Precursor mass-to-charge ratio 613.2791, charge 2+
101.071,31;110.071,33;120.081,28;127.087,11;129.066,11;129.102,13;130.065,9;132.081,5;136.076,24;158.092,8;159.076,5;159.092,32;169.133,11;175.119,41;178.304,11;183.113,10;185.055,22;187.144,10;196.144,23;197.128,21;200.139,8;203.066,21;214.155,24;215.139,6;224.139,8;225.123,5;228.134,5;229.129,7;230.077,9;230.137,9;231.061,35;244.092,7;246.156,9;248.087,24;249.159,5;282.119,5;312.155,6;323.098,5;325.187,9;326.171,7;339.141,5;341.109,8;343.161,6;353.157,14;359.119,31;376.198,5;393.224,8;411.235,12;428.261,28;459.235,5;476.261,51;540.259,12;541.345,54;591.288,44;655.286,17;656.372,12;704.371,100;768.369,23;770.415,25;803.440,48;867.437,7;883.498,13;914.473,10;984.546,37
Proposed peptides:
1) DDQVLDM(ox)FAR: near certain
Modifications: oxidation on M7
Formula: C51H80N14O19S
Theoretical neutral mass: 1224.5445 Da
Share of listed intensity explained: 47%
Cleavages seen: 8 of 9
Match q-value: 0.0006
Precursor neutral mass: 1224.544 Da
Interpreted peaks: immonium Q = 101.071, immonium F = 120.081, y1-NH3 = 158.092, y1 = 175.119, a2 = 203.066, y2-NH3 = 229.129, b2 = 231.061, y2 = 246.156, b3-H2O = 341.109, internal-DQV = 343.161, b3 = 359.119, y3-NH3 = 376.198, y3 = 393.224, y4-CH4SO = 476.261, y4 = 540.259, y5-CH4SO = 591.288, y5 = 655.286, y6-CH4SO = 704.371, y6 = 768.369, y7-CH4SO = 803.440, y7 = 867.437

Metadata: Origin (species): Scylla paramamosain. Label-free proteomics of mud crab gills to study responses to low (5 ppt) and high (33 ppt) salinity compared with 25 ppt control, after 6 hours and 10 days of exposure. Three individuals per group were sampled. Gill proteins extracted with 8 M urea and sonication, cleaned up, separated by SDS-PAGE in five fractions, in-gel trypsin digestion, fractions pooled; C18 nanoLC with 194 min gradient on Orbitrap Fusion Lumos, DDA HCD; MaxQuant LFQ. Digestion: trypsin. The mass spectrometer used was Orbitrap Fusion Lumos, with HCD as the fragmentation method.